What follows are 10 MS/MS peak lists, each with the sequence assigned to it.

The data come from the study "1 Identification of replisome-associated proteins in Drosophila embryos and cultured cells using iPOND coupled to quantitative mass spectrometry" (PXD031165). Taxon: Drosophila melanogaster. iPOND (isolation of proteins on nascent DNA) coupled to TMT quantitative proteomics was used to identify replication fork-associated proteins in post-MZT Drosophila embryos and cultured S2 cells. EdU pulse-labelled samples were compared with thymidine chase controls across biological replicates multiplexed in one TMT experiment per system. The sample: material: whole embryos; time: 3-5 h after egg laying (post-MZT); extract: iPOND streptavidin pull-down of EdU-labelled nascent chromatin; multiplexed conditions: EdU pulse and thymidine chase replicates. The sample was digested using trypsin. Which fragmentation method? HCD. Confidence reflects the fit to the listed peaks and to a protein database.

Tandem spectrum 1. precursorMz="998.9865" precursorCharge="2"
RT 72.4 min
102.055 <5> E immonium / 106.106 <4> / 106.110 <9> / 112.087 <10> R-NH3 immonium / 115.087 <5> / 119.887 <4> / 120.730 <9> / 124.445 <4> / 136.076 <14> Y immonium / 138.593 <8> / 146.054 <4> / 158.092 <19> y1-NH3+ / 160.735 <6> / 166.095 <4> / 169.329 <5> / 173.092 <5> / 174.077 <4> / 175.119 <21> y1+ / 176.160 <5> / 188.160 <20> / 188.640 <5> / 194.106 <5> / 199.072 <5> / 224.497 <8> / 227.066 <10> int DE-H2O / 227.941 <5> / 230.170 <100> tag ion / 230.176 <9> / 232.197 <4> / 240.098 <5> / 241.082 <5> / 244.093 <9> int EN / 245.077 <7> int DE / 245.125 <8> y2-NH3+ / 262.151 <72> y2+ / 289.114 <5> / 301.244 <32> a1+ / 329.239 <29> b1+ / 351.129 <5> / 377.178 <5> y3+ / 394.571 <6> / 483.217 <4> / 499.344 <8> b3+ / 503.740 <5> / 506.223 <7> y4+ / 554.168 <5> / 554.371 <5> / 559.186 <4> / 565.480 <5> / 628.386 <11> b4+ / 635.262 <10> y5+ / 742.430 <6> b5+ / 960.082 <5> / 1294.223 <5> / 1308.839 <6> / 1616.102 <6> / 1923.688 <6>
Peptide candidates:
* (+229.16)-VLGENYTLQDEEDSR (high)
Precursor error: -0.2 ppm
Bond coverage: 9 of 14
Measured neutral mass: 1995.958 Da
Order not shown by the fragments: L2-G3, Y6-D10

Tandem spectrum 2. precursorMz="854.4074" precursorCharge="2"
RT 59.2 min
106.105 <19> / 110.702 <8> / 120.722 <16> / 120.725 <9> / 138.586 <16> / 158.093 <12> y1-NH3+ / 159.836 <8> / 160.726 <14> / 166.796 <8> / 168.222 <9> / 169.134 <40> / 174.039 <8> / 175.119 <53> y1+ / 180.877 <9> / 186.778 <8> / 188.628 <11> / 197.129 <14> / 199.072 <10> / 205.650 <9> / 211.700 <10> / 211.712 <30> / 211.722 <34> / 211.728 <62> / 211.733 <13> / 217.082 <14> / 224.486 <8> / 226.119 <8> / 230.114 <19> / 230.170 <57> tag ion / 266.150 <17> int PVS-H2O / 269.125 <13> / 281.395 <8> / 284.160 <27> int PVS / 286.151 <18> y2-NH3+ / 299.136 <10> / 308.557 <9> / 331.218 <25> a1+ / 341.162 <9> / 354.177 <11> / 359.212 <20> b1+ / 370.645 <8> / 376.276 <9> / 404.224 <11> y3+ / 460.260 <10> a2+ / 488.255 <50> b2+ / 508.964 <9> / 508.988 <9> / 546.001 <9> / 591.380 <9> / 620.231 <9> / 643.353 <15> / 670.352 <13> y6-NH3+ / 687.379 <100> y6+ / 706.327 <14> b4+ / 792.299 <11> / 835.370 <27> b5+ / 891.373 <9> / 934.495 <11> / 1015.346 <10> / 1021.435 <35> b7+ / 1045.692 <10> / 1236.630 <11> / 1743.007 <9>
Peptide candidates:
* (+229.16)-EEMSEADPVSTQR (high)
Precursor error: +1.1 ppm
Bond coverage: 7 of 12
Measured neutral mass: 1706.800 Da
Order not shown by the fragments: M3-S4, A6-D7, P8-S10, T11-Q12

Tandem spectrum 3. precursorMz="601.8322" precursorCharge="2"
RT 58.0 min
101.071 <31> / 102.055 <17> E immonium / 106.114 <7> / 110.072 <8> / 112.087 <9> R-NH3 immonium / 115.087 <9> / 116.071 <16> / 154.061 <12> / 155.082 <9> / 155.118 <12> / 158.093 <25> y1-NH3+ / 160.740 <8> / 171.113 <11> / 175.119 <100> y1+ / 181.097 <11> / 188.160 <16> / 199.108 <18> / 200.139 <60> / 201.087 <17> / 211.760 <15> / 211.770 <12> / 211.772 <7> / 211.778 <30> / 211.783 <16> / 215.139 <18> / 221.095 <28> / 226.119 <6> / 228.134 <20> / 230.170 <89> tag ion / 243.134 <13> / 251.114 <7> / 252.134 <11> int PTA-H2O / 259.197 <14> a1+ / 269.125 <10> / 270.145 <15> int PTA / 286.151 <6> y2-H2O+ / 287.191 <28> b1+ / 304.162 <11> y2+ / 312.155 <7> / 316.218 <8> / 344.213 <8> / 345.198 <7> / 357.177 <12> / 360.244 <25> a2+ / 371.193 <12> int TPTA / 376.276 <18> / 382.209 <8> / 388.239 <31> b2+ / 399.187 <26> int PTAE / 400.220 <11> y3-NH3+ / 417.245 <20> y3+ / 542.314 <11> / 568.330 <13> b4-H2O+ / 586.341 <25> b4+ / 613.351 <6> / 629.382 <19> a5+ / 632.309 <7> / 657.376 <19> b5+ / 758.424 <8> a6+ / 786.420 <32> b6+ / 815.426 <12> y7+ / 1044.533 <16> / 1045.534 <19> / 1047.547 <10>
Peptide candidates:
* (+229.16)-GTPTAELER (high)
Precursor error: -0.6 ppm
Bond coverage: 7 of 8
Measured neutral mass: 1201.650 Da
Order not shown by the fragments: P3-T4

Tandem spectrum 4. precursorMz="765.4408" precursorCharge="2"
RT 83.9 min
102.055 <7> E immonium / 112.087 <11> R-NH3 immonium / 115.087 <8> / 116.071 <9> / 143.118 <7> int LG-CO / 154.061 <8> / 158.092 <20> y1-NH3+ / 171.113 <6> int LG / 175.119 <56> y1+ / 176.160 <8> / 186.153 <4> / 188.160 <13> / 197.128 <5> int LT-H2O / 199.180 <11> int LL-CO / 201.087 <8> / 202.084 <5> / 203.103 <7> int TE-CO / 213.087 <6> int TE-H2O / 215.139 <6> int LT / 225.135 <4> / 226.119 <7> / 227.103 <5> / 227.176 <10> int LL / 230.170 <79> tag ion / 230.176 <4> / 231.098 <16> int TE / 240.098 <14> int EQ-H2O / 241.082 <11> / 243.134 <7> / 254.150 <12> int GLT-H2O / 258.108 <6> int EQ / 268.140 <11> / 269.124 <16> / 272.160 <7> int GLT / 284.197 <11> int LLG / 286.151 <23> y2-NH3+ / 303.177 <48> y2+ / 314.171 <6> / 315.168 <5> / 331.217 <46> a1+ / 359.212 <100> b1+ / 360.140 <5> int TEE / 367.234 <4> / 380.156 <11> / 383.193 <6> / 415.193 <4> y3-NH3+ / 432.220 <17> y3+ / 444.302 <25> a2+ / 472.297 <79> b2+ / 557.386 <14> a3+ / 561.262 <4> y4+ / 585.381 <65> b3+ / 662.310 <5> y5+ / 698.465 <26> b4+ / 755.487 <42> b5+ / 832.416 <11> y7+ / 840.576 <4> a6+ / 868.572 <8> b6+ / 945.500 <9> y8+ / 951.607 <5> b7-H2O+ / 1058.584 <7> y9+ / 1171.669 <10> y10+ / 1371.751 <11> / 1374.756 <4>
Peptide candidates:
* (+229.16)-ELLLGLTEEQR (high)
Precursor error: +0.4 ppm
Bond coverage: 10 of 10
Measured neutral mass: 1528.867 Da
Order not shown by the fragments: none

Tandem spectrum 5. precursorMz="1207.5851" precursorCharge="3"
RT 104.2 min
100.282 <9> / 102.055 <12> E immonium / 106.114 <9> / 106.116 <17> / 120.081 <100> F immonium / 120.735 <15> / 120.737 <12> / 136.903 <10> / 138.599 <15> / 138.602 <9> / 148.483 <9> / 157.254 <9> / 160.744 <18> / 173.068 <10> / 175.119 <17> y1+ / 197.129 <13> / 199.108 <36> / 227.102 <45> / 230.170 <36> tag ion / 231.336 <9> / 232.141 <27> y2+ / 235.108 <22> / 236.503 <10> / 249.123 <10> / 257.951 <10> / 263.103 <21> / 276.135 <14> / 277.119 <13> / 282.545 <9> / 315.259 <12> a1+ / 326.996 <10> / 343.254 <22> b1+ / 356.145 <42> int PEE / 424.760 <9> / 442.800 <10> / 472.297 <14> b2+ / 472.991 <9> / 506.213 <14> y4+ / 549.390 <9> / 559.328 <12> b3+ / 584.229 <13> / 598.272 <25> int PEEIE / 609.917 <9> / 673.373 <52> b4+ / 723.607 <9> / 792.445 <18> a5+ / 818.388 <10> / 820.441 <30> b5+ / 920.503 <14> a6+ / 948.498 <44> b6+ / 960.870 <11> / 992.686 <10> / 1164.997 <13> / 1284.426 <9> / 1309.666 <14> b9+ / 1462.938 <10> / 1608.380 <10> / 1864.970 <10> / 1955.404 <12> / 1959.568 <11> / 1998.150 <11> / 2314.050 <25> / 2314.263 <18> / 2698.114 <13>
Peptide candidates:
* (+229.16)-IESNFQVFDFELTPEEIEIIESFEC(+57.02)NGR (fairly high)
Precursor error: +2.9 ppm
Bond coverage: 10 of 27
Measured neutral mass: 3619.733 Da
Order not shown by the fragments: V7-D9, F10-E24, C25-N26

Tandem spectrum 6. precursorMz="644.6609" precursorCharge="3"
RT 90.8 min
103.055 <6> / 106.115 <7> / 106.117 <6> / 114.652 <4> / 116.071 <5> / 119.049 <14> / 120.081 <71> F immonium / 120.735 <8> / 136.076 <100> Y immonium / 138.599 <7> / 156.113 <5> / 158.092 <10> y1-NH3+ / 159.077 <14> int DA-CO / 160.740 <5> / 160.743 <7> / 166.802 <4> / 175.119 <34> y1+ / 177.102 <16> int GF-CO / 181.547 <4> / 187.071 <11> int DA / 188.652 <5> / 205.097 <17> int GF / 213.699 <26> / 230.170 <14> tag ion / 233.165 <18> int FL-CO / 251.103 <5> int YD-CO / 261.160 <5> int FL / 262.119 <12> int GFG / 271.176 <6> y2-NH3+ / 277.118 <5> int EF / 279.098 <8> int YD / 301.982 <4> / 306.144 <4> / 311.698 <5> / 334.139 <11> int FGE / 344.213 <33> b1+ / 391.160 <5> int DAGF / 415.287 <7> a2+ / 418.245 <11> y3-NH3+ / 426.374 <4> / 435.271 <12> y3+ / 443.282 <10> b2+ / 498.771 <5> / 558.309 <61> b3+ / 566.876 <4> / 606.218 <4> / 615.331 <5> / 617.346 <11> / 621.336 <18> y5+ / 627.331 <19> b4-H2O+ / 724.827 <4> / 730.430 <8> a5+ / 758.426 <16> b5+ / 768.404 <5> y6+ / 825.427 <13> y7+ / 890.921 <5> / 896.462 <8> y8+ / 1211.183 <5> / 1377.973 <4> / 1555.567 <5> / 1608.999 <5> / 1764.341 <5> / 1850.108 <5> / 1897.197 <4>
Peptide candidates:
* (+229.16)-NVDSLYDAGFGEFLR (high)
Precursor error: -1.0 ppm
Bond coverage: 10 of 14
Measured neutral mass: 1930.961 Da
Order not shown by the fragments: S4-L5, Y6-D7, G11-E12, F13-L14

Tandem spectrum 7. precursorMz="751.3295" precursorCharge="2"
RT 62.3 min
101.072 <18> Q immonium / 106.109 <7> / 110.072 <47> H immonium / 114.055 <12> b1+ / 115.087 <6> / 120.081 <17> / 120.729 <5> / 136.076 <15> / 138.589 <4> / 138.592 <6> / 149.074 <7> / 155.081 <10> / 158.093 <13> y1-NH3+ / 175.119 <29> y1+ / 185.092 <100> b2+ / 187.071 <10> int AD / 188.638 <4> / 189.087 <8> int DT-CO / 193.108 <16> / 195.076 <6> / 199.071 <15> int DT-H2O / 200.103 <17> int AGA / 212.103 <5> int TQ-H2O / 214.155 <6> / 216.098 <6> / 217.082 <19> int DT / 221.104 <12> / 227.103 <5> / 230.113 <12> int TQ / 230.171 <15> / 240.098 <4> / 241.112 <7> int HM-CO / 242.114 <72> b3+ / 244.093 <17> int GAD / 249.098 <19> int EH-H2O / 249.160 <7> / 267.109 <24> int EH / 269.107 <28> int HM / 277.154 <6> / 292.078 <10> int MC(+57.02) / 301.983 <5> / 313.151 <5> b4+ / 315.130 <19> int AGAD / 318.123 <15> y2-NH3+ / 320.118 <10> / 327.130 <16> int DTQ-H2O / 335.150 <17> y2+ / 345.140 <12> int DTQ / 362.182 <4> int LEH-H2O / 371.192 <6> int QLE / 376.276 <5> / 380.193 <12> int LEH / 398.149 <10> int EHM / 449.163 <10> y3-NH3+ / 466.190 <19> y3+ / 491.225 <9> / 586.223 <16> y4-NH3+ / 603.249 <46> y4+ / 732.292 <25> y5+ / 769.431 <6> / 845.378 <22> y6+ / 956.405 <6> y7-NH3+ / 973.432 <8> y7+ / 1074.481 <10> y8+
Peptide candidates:
* (+42.01)-AAGADTQLEHMC(+57.02)R (high)
Precursor error: -0.3 ppm
Bond coverage: 12 of 12
Measured neutral mass: 1500.644 Da
Order not shown by the fragments: none

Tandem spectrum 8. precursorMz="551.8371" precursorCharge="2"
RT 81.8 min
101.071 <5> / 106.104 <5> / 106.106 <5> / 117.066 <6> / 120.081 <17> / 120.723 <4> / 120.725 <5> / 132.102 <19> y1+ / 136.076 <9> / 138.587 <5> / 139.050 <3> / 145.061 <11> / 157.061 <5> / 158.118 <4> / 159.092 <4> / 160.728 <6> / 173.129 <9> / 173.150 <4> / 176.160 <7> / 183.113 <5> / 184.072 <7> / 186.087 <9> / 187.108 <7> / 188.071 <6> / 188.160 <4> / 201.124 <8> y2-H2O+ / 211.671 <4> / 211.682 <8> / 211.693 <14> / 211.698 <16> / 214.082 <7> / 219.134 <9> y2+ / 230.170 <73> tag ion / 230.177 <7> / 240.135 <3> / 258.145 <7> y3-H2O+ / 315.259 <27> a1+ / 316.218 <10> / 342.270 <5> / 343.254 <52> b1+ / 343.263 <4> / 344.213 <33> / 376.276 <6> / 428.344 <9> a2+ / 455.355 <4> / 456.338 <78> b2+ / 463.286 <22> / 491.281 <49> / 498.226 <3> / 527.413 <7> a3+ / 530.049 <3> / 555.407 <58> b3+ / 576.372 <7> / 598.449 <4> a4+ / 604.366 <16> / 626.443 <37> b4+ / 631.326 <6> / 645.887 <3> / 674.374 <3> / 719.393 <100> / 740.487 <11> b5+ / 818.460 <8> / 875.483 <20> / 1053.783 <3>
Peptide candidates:
* (+229.16)-IIVANSGSL (high)
Precursor error: -0.0 ppm
Bond coverage: 7 of 8
Measured neutral mass: 1101.660 Da
Order not shown by the fragments: S6-G7

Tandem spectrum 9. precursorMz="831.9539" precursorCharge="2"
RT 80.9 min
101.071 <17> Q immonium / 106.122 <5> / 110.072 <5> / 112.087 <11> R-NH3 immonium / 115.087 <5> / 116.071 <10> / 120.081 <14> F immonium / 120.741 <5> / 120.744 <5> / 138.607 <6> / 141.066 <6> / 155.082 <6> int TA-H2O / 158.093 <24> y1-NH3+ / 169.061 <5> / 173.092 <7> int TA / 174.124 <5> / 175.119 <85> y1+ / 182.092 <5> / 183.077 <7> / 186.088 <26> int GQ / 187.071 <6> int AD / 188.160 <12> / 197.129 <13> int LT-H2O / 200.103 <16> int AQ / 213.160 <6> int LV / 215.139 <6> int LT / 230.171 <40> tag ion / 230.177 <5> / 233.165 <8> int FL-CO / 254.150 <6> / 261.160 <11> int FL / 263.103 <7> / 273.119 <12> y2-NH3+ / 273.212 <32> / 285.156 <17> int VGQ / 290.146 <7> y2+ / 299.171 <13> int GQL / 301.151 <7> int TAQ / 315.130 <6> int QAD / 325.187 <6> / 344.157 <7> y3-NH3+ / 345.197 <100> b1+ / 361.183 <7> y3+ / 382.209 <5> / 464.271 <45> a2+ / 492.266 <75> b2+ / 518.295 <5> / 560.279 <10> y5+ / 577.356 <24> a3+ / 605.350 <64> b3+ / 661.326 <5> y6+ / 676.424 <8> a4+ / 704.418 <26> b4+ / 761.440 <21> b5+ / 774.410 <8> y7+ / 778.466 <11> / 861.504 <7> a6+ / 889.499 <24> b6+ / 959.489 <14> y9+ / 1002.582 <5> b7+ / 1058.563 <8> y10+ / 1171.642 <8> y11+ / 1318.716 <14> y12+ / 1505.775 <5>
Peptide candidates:
* (+229.16)-DFLVGQLTAQADR (high)
Precursor error: -0.4 ppm
Bond coverage: 11 of 12
Measured neutral mass: 1661.893 Da
Order not shown by the fragments: A9-Q10

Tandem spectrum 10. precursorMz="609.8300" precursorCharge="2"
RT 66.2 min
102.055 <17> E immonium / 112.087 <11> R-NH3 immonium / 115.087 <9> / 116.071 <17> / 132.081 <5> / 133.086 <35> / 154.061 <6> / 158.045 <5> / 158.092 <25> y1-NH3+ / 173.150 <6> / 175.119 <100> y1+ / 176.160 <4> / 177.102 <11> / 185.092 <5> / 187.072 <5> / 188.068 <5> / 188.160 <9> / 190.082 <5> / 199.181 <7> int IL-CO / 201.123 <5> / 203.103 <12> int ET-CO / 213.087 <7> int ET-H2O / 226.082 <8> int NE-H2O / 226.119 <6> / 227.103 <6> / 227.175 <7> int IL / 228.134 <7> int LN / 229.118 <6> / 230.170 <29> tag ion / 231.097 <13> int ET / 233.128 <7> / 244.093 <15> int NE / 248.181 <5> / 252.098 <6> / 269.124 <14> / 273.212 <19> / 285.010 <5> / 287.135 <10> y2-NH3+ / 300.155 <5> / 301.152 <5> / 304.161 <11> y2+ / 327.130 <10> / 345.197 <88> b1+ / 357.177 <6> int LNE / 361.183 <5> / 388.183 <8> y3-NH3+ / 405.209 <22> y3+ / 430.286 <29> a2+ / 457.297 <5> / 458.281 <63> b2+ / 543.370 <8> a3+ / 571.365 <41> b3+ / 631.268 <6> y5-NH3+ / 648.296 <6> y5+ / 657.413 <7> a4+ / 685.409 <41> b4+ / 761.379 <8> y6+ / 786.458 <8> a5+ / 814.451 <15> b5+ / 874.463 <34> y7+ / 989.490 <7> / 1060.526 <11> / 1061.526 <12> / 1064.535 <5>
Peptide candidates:
* (+229.16)-DILNETER (high)
Precursor error: -0.0 ppm
Bond coverage: 7 of 7
Measured neutral mass: 1217.645 Da
Order not shown by the fragments: none